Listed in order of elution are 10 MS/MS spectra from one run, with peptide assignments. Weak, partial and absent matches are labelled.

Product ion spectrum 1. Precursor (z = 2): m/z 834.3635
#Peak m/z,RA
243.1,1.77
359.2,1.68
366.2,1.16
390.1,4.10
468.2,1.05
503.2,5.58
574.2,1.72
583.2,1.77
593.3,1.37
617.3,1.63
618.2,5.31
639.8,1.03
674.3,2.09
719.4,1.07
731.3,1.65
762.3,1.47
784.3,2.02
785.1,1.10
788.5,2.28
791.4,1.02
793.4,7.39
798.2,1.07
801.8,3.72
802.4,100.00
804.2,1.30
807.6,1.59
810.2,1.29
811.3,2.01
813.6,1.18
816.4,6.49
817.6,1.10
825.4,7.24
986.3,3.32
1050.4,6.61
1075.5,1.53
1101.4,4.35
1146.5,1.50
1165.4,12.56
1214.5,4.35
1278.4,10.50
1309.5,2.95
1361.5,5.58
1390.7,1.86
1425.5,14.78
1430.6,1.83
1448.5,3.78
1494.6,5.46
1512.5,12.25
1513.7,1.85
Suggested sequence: (tmt)-EGSGGGGGM(ox)DDIFSH - 0.99
Share of listed intensity explained: 34%
From protein: DnaJ homolog subfamily A member 2 (DNAJA2, O60884)
Location: 76-90
Taxon: Homo sapiens
Precursor neutral mass: 1666.712 Da
Residues whose order the peaks leave open: G2-G6, G8-D10, D11-I12
Explained peaks: b(13) at 1425.5, y(12) or b(11) at 1165.4, b(14) at 1512.5, b(12) at 1278.4, parent-H2O++ at 825.4, b(10) at 1050.4, b(14)-H2O at 1494.6, y(5) at 618.2, y(3) at 390.1, y(14) at 1309.5, b(6) at 674.3, b(14) M+1 at 1513.7, y(2) at 243.1, b(1) at 359.2, b(7) at 731.3

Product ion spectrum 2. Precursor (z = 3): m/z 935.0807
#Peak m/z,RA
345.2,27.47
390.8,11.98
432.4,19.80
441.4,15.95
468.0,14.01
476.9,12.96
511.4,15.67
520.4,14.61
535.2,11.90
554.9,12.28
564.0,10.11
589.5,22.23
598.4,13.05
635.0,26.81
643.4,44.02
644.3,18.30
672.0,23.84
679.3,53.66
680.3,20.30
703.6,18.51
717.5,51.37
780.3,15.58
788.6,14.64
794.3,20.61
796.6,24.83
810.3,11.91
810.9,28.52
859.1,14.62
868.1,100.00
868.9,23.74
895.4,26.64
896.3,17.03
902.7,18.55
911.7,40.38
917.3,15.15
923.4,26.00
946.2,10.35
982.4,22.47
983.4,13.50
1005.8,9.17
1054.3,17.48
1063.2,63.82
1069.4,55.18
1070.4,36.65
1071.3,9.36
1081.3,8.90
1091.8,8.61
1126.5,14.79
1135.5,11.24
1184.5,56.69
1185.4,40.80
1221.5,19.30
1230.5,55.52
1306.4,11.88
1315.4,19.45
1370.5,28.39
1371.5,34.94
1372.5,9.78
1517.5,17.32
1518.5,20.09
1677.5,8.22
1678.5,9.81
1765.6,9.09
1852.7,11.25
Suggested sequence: (tmt)-N(deam)GAGLHTASSC(cam)FWDSSTDGSC(cam)TVR - 0.95
Share of listed intensity explained: 67%
From protein: Dynein light chain Tctex-type 1 (DYNLT1, P63172)
Location: 73-96
Taxon: Homo sapiens
Precursor neutral mass: 2802.220 Da
Residues whose order the peaks leave open: G2-L5, C21-V23
Explained peaks: b(14)++ at 868.1, b(18)++ at 1063.2, y(11) at 1184.5, y(10) at 1069.4, y(6) at 679.3, b(12)++ at 717.5, b(5) at 643.4, y(11) M+1 at 1185.4, b(15)++ at 911.7, y(10) M+1 at 1070.4, y(12) at 1370.5, b(1) at 345.2, y(8) at 895.4, y(9) at 982.4, y(7) at 794.3, y(6) M+1 at 680.3, y(13) M+1 at 1518.5, b(23)++ at 1315.4, b(5) M+1 at 644.3, y(13) at 1517.5, y(8) M+1 at 896.3, b(7)++ at 441.4, b(6) at 780.3, y(16)-H2O++ at 917.3, b(10) at 1126.5, b(14)-H2O++ at 859.1, b(9)++ at 520.4, y(9) M+1 at 983.4, b(8)++ at 476.9, b(6)++ at 390.8, b(13)++ at 810.3, y(4) at 535.2, b(20)++ at 1135.5, b(10)++ at 564.0, y(14) M+1 at 1678.5, b(17)++ at 1005.8, y(19)++ at 1081.3, b(19)++ at 1091.8, y(14) at 1677.5

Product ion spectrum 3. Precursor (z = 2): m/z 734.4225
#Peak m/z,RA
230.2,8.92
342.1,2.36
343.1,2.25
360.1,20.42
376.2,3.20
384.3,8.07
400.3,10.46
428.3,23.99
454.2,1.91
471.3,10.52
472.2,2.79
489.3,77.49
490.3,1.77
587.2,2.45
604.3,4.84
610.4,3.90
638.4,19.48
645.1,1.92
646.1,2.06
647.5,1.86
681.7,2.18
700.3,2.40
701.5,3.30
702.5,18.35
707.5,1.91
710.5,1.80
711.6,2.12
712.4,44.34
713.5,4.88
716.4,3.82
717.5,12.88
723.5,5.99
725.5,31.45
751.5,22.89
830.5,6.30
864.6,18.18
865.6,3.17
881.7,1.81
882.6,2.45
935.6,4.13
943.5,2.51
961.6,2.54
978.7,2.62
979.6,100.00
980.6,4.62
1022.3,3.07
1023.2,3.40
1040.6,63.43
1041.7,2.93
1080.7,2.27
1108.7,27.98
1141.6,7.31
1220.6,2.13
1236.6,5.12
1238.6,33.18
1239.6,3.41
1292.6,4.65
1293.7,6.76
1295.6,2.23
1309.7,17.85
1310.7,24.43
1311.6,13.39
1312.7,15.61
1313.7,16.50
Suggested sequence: (tmt)-PTPLILDEQGR - 0.99
Share of listed intensity explained: 66%
From protein: U4/U6 small nuclear ribonucleoprotein Prp3 (PRPF3, O43395)
Location: 253-263
Taxon: Homo sapiens
Precursor neutral mass: 1466.830 Da
Residues whose order the peaks leave open: none
Explained peaks: b(7) at 979.6, y(4) at 489.3, y(9) at 1040.6, parent-H2O++ at 725.5, b(8) at 1108.7, b(2) at 428.3, b(5) at 751.5, y(3) at 360.1, b(4) at 638.4, b(6) at 864.6, y(6) at 717.5, y(4)-H2O at 471.3, a(2) at 400.3, y(10) at 1141.6, b(10) at 1293.7, y(7) at 830.5, a(5) at 723.5, b(9) at 1236.6, y(5) at 604.3, b(7) M+1 at 980.6, a(4) at 610.4, b(6) M+1 at 865.6, y(9) M+1 at 1041.7, b(7)-H2O at 961.6, y(8) at 943.5, y(5)-NH3 at 587.2, y(6)-NH3 at 700.3, y(3)-H2O at 342.1, a(8) at 1080.7, y(4) M+1 at 490.3

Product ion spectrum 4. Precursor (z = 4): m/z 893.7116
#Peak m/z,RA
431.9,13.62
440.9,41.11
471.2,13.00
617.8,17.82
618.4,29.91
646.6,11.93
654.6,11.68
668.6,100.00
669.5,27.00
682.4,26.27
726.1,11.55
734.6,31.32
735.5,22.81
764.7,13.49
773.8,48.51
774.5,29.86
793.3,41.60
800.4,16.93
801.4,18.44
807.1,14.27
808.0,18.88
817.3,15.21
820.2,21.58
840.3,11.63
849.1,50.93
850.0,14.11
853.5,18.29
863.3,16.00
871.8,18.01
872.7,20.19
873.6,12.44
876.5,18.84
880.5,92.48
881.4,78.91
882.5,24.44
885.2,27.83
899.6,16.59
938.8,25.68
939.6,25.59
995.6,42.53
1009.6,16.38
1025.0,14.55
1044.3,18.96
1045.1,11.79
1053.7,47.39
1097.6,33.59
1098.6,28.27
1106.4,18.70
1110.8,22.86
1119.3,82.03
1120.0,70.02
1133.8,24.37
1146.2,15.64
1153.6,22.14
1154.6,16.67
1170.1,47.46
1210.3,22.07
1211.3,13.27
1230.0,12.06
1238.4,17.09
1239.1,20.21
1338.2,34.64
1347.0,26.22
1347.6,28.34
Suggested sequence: (tmt)-TEIIGGVVVHTPISQN(deam)GGDGQEGSEPGSHTILR - 0.85 or (tmt)-TEIIGGVVVHTPISQ(deam)NGGDGQEGSEPGSHTILR - 0.10
Share of listed intensity explained: 43%
From protein: Pleckstrin homology domain-containing family A member 2 (PLEKHA2, Q9HB19)
Location: 148-180
Taxon: Homo sapiens
Precursor neutral mass: 3570.817 Da
Residues whose order the peaks leave open: T1-G6, P12-I13, Q15-N16, G20-E22, P26-R33
Explained peaks (first sequence): b(11)++ at 668.6, y(8) at 880.5, y(22)++ at 1119.3, y(17)++ at 849.1, b(13)++ at 773.8, b(18)++ at 995.6, y(8)++ at 440.9, b(9) at 1097.6, y(14)++ at 734.6, b(9) M+1 at 1098.6, b(25)++ at 1347.0, b(16)++ at 938.8, y(11) at 1153.6, b(22)++ at 1210.3, b(23)++ at 1239.1, b(10)++ at 617.8, b(6) at 800.4, y(11) M+1 at 1154.6, b(7) at 899.6, y(9) at 1009.6, b(14)++ at 817.3

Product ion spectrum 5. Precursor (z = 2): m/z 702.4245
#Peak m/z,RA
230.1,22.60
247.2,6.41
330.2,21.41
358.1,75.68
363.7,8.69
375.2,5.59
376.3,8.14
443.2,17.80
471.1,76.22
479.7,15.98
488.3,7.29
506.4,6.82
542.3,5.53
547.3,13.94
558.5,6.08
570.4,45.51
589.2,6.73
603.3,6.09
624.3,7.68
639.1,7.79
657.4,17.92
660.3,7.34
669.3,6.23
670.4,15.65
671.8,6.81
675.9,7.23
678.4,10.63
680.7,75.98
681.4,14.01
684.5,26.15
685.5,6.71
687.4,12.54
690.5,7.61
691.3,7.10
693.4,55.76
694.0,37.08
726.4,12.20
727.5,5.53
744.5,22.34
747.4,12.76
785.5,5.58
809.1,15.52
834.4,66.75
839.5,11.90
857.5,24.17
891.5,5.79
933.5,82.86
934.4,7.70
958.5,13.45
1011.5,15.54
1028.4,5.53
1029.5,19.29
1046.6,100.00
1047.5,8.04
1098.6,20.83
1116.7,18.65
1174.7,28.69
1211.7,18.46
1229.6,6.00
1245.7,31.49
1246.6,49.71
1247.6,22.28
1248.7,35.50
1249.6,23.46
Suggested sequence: (tmt)-QIVSSITASLR - 0.99
Share of listed intensity explained: 52%
Precursor neutral mass: 1402.834 Da
Residues whose order the peaks leave open: none
Explained peaks: y(10) at 1046.6, y(9) at 933.5, b(1) at 358.1, y(8) at 834.4, parent-H2O++ at 693.4, b(3) at 570.4, b(6) at 857.5, b(5) at 744.5, a(1) at 330.2, b(9)-H2O at 1098.6, b(8) at 1029.5, b(9) at 1116.7, b(10)-H2O at 1211.7, b(4) at 657.4, a(2) at 443.2, y(5) at 547.3, b(7) at 958.5, y(7) at 747.4, b(5)-H2O at 726.4, b(6)-H2O at 839.5, y(10) M+1 at 1047.5, y(9) M+1 at 934.4, y(6) at 660.3, b(10) at 1229.6, y(3) at 375.2, a(3) at 542.3

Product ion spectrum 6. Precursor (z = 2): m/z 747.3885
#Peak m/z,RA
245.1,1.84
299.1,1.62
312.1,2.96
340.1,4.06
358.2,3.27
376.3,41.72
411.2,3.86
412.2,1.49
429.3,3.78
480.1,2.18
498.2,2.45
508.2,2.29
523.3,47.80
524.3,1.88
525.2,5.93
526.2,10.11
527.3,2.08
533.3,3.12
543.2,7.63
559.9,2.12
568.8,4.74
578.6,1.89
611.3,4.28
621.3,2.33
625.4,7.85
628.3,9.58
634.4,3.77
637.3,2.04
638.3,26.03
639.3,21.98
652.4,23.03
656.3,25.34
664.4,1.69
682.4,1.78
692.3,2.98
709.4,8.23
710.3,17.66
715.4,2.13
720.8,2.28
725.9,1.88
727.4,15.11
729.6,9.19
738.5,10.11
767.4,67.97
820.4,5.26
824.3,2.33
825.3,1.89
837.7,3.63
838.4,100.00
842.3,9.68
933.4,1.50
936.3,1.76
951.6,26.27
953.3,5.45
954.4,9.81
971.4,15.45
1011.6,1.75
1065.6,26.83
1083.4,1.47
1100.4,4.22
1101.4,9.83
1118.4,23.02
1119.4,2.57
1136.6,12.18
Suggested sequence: EDIANLADEFK(tmt) - 0.99
Share of listed intensity explained: 88%
From protein: Aconitate hydratase, mitochondrial (ACO2, Q99798)
Location: 313-323
Taxon: Homo sapiens
Precursor neutral mass: 1492.762 Da
Residues whose order the peaks leave open: E1-D2
Explained peaks: y(5) at 838.4, y(4) at 767.4, y(2) at 523.3, y(1) at 376.3, y(7) at 1065.6, y(6) at 951.6, b(6)-H2O at 638.3, b(6) at 656.3, y(3) at 652.4, b(10) at 1118.4, b(7)-NH3 at 710.3, b(9) at 971.4, b(7) at 727.4, y(8) at 1136.6, b(5)-NH3 at 526.2, parent-H2O++ at 738.5, b(10)-NH3 at 1101.4, b(9)-NH3 at 954.4, b(8) at 842.3, a(6) at 628.3, b(7)-H2O at 709.4, y(9)++ at 625.4, b(5) at 543.2, b(5)-H2O at 525.2, b(9)-H2O at 953.3, y(5)-H2O at 820.4, y(8)++ at 568.8, b(10)-H2O at 1100.4, b(3)-H2O at 340.1, b(4)-H2O at 411.2, b(4) at 429.3, y(3)-H2O at 634.4, b(3) at 358.2, y(7)++ at 533.3, b(10) M+1 at 1119.4, b(8)-H2O at 824.3, b(5)-NH3 M+1 at 527.3, y(2) M+1 at 524.3, b(2) at 245.1, b(4)-H2O M+1 at 412.2

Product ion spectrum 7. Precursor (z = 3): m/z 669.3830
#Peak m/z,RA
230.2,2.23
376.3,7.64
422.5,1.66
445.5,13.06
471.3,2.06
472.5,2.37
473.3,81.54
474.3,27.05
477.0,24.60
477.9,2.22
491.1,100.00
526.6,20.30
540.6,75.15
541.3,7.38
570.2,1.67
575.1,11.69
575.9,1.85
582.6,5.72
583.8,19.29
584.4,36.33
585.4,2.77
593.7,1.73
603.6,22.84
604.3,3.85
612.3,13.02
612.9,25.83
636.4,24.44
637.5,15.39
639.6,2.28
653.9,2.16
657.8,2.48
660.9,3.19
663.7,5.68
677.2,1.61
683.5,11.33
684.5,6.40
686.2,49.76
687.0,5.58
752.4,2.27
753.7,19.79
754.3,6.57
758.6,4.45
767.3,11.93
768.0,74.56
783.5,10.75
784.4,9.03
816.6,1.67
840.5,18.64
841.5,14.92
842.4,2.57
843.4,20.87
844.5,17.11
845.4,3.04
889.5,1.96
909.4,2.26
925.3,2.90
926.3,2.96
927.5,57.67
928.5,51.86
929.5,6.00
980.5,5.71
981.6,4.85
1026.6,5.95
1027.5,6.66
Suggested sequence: (tmt)-LQLVC(cam)HVSGFYPK(tmt) - 0.99
Share of listed intensity explained: 60%
Precursor neutral mass: 2005.127 Da
Residues whose order the peaks leave open: L1-Q2
Explained peaks: b(6)++ at 491.1, y(2) at 473.3, b(7)++ at 540.6, y(6) at 927.5, b(10)++ at 686.2, b(3) at 584.4, y(2) M+1 at 474.3, y(3) at 636.4, b(9)-H2O++ at 603.6, b(5) at 843.4, b(8)++ at 583.8, y(5) at 840.5, b(9)++ at 612.3, b(11)++ at 767.3, b(4) at 683.5, y(4) at 783.5, y(1) at 376.3, b(4) M+1 at 684.5, y(7) at 1026.6, b(6) at 980.5, b(3) M+1 at 585.4, b(2) at 471.3

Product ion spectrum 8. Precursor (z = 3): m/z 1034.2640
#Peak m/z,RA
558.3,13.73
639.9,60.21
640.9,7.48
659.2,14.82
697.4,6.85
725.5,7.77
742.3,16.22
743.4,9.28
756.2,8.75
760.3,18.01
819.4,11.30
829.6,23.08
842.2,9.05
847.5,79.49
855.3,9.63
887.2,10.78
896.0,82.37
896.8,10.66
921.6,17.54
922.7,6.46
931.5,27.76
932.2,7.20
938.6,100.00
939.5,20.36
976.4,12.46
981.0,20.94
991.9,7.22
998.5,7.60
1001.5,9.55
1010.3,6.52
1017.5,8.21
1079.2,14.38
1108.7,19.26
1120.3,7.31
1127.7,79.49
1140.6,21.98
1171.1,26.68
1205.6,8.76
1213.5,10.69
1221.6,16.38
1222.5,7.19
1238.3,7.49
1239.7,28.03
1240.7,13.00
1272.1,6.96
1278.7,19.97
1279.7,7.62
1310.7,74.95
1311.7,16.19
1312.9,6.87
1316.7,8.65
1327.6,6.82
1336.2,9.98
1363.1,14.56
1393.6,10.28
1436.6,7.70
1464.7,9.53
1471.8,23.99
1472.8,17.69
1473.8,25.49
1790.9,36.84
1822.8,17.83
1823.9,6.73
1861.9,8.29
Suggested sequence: (tmt)-SLQTTSPPVVAPGNEN(deam)GLAVPVPLRK(tmt) - 0.95
Share of listed intensity explained: 76%
From protein: Serine/threonine-protein kinase 10 (STK10, O94804)
Location: 387-412
Taxon: Homo sapiens
Precursor neutral mass: 3099.770 Da
Residues whose order the peaks leave open: S1-L2, P8-V9, P12-G13, N14-E15, G17-L18, A19-V20, P21-R25
Explained peaks: y(6) at 938.6, y(15)++ at 896.0, y(14)++ or b(6) at 847.5, y(20)++ at 1127.7, b(11) at 1310.7, y(10)++ at 639.9, y(15) at 1790.9, b(10) at 1239.7, y(16)++ or b(17)-H2O++ at 931.5, y(21)++ or b(22)-H2O++ at 1171.1, b(9) at 1140.6, y(17)++ at 981.0, y(6) M+1 at 939.5, y(10) at 1278.7, y(8) at 1108.7, b(5) at 760.3, b(16) at 1822.8, y(6)-NH3 at 921.6, y(22)++ or b(10)-H2O at 1221.6, b(5)-H2O or y(4) at 742.3, b(11) M+1 at 1311.7, b(4) at 659.2, b(25)++ at 1363.1, y(19)++ at 1079.2, b(3) at 558.3, b(10) M+1 at 1240.7, a(6) or y(13)++ at 819.4, y(24)++ at 1336.2, b(13) at 1464.7, y(16) or b(17)-H2O at 1861.9, y(4)-NH3 at 725.5, y(10) M+1 at 1279.7, y(23)++ at 1272.1, y(11)++ at 697.4, b(16) M+1 at 1823.9, y(6)-NH3 M+1 at 922.7

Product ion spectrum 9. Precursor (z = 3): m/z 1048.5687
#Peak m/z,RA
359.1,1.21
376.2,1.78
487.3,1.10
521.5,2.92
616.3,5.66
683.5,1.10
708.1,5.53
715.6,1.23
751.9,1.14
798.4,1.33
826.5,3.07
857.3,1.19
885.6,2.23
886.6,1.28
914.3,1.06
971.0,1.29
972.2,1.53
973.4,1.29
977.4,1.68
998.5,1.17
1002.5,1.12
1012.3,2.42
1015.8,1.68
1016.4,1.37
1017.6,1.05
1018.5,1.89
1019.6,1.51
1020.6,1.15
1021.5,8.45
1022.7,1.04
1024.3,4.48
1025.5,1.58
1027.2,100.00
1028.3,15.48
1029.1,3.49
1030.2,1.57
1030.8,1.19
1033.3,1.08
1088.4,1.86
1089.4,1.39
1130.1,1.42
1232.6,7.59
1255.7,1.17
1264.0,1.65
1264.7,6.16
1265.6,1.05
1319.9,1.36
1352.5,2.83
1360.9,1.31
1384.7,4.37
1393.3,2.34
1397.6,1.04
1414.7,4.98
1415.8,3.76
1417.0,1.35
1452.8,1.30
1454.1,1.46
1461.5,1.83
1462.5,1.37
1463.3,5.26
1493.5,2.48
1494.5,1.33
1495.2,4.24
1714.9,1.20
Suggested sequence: (tmt)-EQEPIM(ox)DNNISLVPFERPAVIEK(tmt) selected as M+1 - 0.50 or (tmt)-EQEPIM(ox)DN(deam)NISLVPFERPAVIEK(tmt) - 0.40 or (tmt)-EQEPIM(ox)DNN(deam)ISLVPFERPAVIEK(tmt) - 0.10
From protein: Zinc finger protein Helios (IKZF2, Q9UKS7)
Location: 246-268
Taxon: Homo sapiens
Precursor neutral mass: 3142.684 Da (M+1 peak)
Explained peaks (first sequence): b(3) at 616.3, y(10)++ at 708.1, y(10) at 1414.7, y(10) M+1 at 1415.8, b(5) at 826.5, y(7)++ at 521.5, y(6) at 885.6, y(6) M+1 at 886.6

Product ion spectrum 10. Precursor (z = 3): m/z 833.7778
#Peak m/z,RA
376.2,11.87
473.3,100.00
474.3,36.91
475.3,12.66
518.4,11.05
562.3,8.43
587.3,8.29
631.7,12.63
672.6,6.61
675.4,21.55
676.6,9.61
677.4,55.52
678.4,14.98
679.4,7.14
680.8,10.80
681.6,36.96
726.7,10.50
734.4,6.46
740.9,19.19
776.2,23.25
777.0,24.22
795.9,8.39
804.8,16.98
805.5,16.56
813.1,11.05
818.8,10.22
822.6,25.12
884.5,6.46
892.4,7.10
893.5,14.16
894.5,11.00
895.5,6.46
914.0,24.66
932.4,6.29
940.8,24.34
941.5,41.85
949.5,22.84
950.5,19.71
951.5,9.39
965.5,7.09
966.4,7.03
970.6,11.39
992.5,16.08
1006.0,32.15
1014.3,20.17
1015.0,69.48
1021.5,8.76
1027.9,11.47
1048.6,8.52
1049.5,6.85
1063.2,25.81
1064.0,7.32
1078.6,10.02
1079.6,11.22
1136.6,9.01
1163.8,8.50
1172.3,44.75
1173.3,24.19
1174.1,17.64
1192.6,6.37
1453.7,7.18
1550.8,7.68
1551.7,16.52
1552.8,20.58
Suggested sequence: (tmt)-MLISGYALNC(cam)VVGSQGM(ox)PK(tmt) - 0.99
Share of listed intensity explained: 34%
From protein: T-complex protein 1 subunit alpha (TCP1, P17987)
Location: 209-227
Taxon: Homo sapiens
Precursor neutral mass: 2498.312 Da
Residues whose order the peaks leave open: M1-I3, S4-A7, C10-V11
Explained peaks: y(2) at 473.3, y(4) at 677.4, b(16)++ at 940.8, b(12)++ at 776.2, y(7) at 949.5, b(17)++ at 1014.3, b(13)++ at 804.8, y(5) at 805.5, y(4) M+1 at 678.4, y(1) at 376.2, b(11)++ at 726.7, b(8) at 1078.6, y(8) at 1048.6, b(3) at 587.3, b(12) at 1550.8, y(6) at 892.4, b(7) at 965.5, y(8) M+1 at 1049.5, b(9) at 1192.6, y(7)-NH3 at 932.4

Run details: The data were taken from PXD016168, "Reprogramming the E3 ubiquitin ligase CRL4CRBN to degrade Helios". Origin (species): Homo sapiens. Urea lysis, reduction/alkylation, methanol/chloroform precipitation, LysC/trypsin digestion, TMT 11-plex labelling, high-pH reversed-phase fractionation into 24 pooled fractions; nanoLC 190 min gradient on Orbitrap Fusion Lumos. Enzyme: trypsin. Peptides were fragmented with CID and the spectra were recorded on Orbitrap Fusion Lumos. Fragment tolerance: 0.5 m/z.